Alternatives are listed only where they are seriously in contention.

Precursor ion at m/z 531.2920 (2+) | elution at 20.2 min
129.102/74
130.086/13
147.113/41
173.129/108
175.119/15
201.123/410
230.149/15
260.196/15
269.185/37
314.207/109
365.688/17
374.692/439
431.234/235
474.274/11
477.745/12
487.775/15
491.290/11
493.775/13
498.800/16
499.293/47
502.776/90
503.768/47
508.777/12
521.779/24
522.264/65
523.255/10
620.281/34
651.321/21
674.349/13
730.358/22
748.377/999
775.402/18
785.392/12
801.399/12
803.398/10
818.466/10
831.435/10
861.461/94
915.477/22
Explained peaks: 147.113: y1 +K; 491.290: y4 +RST; 651.321: y5 +C[Carbamidomethyl]; 748.377: y6 +P; 374.692: y6++; 861.461: y7 +I; 431.234: y7++; 487.775: y8++ +L; 201.123: b2 +SL; 314.207: b3 +I; 915.477: b8; 129.102: y1-H2O; 130.086: y1-NH3; 230.149: y2-H2O; 365.688: y6-H2O++; 173.129: a2
Leading candidate: SLIPC[Carbamidomethyl]RSTK
Estimated confidence: 99%
Mods: carbamidomethylation on C5
Monoisotopic mass: 1060.5699 Da
Explained intensity: 83%
Cleavages seen: 6 of 8
Neutral mass: 1060.569 Da
Order not shown by the fragments: R6-T8

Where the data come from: Recorded for this sample: run type: standard. Fragmented by HCD. The peptides are synthetic standards.